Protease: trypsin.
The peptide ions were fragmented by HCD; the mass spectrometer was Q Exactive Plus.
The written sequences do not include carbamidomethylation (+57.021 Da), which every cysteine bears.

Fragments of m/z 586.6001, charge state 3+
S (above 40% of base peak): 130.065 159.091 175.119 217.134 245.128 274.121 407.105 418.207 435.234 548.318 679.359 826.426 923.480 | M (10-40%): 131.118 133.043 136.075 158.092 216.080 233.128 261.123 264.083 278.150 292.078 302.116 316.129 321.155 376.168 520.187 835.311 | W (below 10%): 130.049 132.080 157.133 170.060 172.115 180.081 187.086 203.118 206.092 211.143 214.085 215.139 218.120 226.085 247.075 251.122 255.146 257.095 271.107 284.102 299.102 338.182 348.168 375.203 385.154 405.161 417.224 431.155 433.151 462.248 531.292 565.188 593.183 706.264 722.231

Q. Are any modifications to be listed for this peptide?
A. No.

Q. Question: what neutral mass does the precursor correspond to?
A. From (m/z − 1.00728) × 3 we get 1756.778 Da.

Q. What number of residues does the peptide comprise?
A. The peptide has 13 residues.

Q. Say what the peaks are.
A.
- 175.119: y1 +R
- 338.182: y2 +Y
- 435.234: y3 +P
- 218.120: y3(2+)
- 548.318: y4 +L
- 679.359: y5 +M
- 826.426: y6 +F
- 923.480: y7 +P
- 462.248: y7(2+)
- 274.121: b2 +IC
- 405.161: b3 +M
- 520.187: b4 +D
- 706.264: b5 +W
- 835.311: b6 +E
- 158.092: y1-17
- 321.155: y2-17
- 417.224: y3-18
- 418.207: y3-17
- 531.292: y4-17
- 211.143: int LP
- 217.134: int PF-28
- 233.128: int PY-28
- 245.128: int PF
- 247.075: int MD
- 261.123: int PY
- 264.083: int CM-28
- 292.078: int CM
- 302.116: int DW
- 316.129: int WE
- 376.168: int PFM
- 407.105: int CMD
- 431.155: int DWE
- 433.151: int MDW
- 593.183: int CMDW
- 133.043: immonium C(cam)
- 136.075: immonium Y
- 159.091: immonium W

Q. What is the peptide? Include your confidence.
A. ICMDWEPFMLPYR (0.99)

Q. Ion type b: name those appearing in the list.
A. b2, b3, b4, b5 and b6.

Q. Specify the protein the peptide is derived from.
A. Methanol dehydrogenase (LMG27198_46080, A0A9W6LUK1, Methylocystis echinoides), residues 441 to 453; the same sequence is also encoded elsewhere (other genes: 2).

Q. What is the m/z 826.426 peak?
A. What appears at m/z 826.426 is y6, namely the last 6 residues (FMLPYR), charge 1+.